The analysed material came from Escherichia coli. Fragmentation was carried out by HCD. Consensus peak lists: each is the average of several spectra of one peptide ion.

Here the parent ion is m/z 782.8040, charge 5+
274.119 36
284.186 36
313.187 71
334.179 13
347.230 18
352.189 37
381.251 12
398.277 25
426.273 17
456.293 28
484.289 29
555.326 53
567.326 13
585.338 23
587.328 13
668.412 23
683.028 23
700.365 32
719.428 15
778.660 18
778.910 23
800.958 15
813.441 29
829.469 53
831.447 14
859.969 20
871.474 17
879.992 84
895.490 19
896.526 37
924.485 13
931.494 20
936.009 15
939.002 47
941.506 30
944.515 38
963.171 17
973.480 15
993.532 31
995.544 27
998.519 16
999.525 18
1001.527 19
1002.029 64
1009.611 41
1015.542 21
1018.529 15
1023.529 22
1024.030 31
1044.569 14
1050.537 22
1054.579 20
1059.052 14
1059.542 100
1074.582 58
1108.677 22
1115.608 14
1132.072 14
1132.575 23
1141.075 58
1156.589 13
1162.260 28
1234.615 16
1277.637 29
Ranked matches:
1) AGIALN[Deamidated]DNFVKLVSWYDN[Deamidated]ETGYSNKVLDLIAHISK (about even)
2) AGIALNDN[Deamidated]FVKLVSWYDN[Deamidated]ETGYSNKVLDLIAHISK (about even)
Positional isomers that this scan does not fully resolve.
Peak labels (best match):
347.230  y3
484.289  y4
555.326  y5
668.412  y6
896.526  y8
1009.611  y9
1108.677  y10
719.428  y13^2+
800.958  y14^2+
829.469  y15^2+
879.992  y16^2+
944.515  y17^2+
1002.029  y18^2+
1059.542  y19^2+
1141.075  y20^2+
1277.637  y22^2+
998.519  y26^3+
1162.260  y30^3+
313.187  b4
426.273  b5
871.474  y16-NH3^2+
936.009  y17-NH3^2+
1050.537  y19-H2O^2+
1132.072  y20-H2O^2+
398.277  a5
274.119  int SW
1132.575  y20-H2O^2+ 13C